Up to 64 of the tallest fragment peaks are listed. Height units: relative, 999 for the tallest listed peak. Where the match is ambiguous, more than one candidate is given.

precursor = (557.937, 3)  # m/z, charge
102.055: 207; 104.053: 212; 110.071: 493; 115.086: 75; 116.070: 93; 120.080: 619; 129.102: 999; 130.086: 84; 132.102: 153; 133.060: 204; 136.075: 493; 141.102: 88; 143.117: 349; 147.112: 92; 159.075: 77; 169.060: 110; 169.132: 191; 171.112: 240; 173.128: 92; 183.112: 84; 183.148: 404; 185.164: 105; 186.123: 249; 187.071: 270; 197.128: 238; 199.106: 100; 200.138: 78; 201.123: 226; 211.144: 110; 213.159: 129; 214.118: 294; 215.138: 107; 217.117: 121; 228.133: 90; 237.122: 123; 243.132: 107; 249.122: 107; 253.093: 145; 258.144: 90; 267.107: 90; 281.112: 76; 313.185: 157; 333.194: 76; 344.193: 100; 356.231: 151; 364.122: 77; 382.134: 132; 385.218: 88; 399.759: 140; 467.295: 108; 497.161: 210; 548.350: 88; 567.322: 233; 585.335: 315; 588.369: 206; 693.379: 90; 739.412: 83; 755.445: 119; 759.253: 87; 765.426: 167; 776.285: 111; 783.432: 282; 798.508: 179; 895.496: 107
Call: EVRLSPTIDEHDFN
Match probability: 85%
Also possible: other - 15%
Chemical formula: C72H110N20O26
Monoisotopic mass: 1670.7900 Da
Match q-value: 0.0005
From protein: Translation initiation factor IF-3 (infC, P55872)
Species: Bacillus subtilis
Matched peaks:
m/z 102.06: a1
m/z 110.07: H immonium
m/z 120.08: F immonium
m/z 133.06: y1
m/z 201.12: a2
m/z 364.12: DEH-H2O internal
m/z 382.13: DEH internal
m/z 385.22: b3
m/z 497.16: DEHD internal
m/z 567.32: b5-H2O
m/z 585.34: b5
m/z 759.25: y6-NH3
m/z 765.43: b7-H2O
m/z 776.29: y6
m/z 783.43: b7

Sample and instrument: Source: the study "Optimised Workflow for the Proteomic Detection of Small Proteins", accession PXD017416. The biological source of the sample is Bacillus subtilis subsp. subtilis str. 168. Conditions of this sample: strain: 168 trp+; material: cells (intracellular proteins); extract: Lys-C digest; method: Q Exactive, HCD. Acquired with HCD fragmentation.